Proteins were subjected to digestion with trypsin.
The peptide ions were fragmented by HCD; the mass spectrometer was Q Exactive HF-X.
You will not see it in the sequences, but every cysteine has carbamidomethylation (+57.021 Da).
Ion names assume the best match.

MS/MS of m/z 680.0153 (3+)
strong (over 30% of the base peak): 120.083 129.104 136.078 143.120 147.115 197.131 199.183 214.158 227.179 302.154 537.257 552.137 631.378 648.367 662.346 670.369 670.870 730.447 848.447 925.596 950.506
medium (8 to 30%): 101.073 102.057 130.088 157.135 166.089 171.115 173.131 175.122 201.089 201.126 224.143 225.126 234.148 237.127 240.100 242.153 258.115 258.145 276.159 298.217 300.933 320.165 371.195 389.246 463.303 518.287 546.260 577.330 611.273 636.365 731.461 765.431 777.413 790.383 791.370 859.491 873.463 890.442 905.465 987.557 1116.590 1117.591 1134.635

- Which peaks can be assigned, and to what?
  147.115 y1
234.148 y2
577.330 y5
648.367 y6
777.413 y7
848.447 y8
791.370 b7
890.442 b8
546.260 b10^2
129.104 y1-H2O
130.088 y1-NH3
537.257 b10-H2O^2
102.057 immonium E

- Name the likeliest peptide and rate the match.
  M(+15.99)AN(+0.98)KTDLVNSVAEATELSK (85%)